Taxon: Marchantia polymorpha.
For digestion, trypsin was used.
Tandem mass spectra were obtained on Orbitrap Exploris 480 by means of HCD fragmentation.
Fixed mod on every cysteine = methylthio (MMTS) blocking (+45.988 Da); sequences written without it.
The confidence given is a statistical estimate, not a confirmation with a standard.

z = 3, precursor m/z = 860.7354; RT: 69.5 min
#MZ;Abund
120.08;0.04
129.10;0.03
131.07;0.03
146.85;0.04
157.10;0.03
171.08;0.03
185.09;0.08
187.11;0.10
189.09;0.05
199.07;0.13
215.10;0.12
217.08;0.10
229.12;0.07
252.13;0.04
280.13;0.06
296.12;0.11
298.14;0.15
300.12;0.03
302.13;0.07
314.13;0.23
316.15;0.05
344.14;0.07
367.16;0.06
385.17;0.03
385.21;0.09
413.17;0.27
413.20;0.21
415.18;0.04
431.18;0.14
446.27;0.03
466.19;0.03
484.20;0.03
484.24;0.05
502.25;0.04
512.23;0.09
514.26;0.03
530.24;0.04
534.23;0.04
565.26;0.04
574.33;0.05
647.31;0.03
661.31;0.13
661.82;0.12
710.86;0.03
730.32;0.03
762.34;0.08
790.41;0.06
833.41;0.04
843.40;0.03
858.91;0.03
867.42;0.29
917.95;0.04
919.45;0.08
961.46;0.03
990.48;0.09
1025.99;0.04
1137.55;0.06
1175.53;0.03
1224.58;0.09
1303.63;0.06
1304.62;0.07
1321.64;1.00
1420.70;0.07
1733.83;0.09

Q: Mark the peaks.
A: 446.27 (y4), 574.33 (y6 +GA), 790.41 (y8 +ES), 919.45 (y9 +E), 990.48 (y10 +A), 1137.55 (y11 +F), 1224.58 (y12 +S), 1321.64 (y13 +P), 1420.70 (y14 +V), 710.86 (y14^2), 1733.83 (y17 +PSE), 867.42 (y17^2), 917.95 (y18^2 +T), 961.46 (y19^2 +S), 1025.99 (y20^2 +E), 217.08 (b2 +ES), 316.15 (b3 +V), 431.18 (b4 +D), 530.24 (b5 +V), 129.10 (y1-H2O), 1303.63 (y13-H2O), 1304.62 (y13-NH3), 858.91 (y17-NH3^2), 199.07 (b2-H2O), 298.14 (b3-H2O), 413.17 (b4-H2O), 512.23 (b5-H2O), 189.09 (a2), 502.25 (a5), 157.10 (int. PS-CO), 185.09 (int. PS), 187.11 (int. SV), 215.10 (int. VD), 229.12 (int. VE), 296.12 (int. PSE-H2O), 302.13 (int. SVD), 314.13 (int. PSE), 344.14 (int. DVE), 413.20 (int. PSEV), 415.18 (int. ESTP), 120.08 (imm(F))

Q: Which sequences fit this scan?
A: {"ESVDVESTPSEVPSFAEESGAGNKK": "99%"}

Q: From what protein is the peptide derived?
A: Eukaryotic translation initiation factor 5B (AXG93_4242s1090, A0A176VVP8), residues 140 to 164 (other genes whose proteins hold it: 1).

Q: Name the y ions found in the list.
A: y4, y6, y8, y9, y10, y11, y12, y13, y14, y17, y18, y19 and y20.

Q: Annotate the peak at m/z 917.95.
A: At m/z 917.95: y18^2, corresponding to the last 18 residues (TPSEVPSFAEESGAGNKK), charge 2+.